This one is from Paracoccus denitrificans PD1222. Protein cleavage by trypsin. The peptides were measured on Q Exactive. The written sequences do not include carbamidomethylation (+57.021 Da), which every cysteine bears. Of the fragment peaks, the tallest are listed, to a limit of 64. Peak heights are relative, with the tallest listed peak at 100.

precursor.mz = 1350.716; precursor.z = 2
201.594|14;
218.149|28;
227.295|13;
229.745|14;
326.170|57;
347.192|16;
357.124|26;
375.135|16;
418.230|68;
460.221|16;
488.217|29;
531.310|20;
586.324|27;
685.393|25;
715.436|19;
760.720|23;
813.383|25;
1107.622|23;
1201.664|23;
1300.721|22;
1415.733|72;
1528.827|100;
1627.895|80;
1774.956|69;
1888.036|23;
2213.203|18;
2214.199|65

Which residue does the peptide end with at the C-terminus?
The residue is lysine (K).

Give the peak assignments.
- 218.149: y2
- 347.192: y3
- 418.230: y4
- 531.310: y5
- 715.436: y7
- 1300.721: y12
- 1415.733: y13
- 1528.827: y14
- 1627.895: y15
- 1774.956: y16
- 1888.036: y17
- 2213.203: y20
- 375.135: b4
- 488.217: b5
- 813.383: b8
- 357.124: b4-H2O
- 460.221: a5
- 326.170: LPD internal
- 586.324: PDLLF internal
- 685.393: PDLLFV internal

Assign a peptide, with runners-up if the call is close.
EMGGLPDLLFVIDVNKEDLAIAEAK [secure, 99%]

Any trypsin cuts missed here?
Missed after K16; count 1.

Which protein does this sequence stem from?
Small ribosomal subunit protein uS2 (rpsB, A1B8E9), residues 156 to 180.

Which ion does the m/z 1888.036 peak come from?
It is y17 at m/z 1888.036: the last 17 residues (LFVIDVNKEDLAIAEAK), charge 1+.

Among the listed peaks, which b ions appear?
b4, b5 and b8.